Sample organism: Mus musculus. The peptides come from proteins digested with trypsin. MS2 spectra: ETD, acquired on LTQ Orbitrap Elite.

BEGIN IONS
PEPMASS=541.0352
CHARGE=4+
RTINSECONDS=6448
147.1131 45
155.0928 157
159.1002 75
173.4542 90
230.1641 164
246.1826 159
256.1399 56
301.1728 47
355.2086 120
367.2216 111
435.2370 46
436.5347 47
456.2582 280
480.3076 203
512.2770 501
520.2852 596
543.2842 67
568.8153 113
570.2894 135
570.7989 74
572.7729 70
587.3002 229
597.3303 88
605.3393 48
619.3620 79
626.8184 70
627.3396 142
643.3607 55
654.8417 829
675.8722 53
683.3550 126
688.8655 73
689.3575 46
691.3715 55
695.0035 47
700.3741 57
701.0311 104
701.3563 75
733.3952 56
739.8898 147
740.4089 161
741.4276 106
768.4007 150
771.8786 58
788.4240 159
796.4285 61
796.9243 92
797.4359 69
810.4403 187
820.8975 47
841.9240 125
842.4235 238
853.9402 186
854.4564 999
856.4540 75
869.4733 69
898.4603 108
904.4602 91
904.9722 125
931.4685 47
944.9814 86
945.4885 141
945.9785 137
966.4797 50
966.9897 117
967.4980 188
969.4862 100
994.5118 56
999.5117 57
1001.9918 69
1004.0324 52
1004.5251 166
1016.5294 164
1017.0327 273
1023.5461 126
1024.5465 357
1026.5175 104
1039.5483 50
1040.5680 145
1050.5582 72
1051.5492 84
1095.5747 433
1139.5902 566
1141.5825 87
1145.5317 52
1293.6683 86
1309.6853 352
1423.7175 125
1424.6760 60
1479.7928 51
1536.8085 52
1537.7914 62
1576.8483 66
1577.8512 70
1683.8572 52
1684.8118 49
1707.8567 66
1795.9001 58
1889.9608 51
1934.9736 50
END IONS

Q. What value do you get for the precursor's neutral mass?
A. Neutral mass = 4 × (m/z − 1.00728) = 2160.112 Da.

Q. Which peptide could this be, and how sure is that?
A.
- HTVTMIPGDGIGPELM(+15.99)LHVK: 99%

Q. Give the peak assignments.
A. c8 = 854.4564, z12^2 = 654.8417, c11 = 1139.5902, z9^2 = 512.2770, z9+H = 1024.5465, z12+H = 1309.6853, c4 = 456.2582, c19^2 isotope = 1017.0327, c16^2 isotope = 842.4235, c5 = 587.3002, z4 = 480.3076, c18^2 isotope = 967.4980, z16^2 = 853.9402, z19^2 = 1004.5251, c19^2 = 1016.5294, z2 = 230.1641, y2 = 246.1826, z15^2 = 788.4240, c1 = 155.0928, c15^2 = 768.4007, z5 = 627.3396, z9 = 1023.5461, z13^2 = 683.3550, c16^2 = 841.9240, c3 = 355.2086, c18^2 = 966.9897, z10^2 = 568.8153, z3 = 367.2216, c17^2 = 898.4603, c10 = 1026.5175, c9 = 969.4862, z17^2 = 904.4602, z11^2 = 597.3303, c13 = 1293.6683, z15+H isotope = 1577.8512, z7 = 869.4733, c7 = 797.4359, z15+H = 1576.8483, c7-H = 796.4285, c17 = 1795.9001, c6 = 700.3741, c2 = 256.1399, y5 = 643.3607, z7^2 = 435.2370, y1 = 147.1131

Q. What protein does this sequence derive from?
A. Isocitrate dehydrogenase [NAD] subunit gamma 1, mitochondrial (Idh3g, P70404), residues 55 to 74.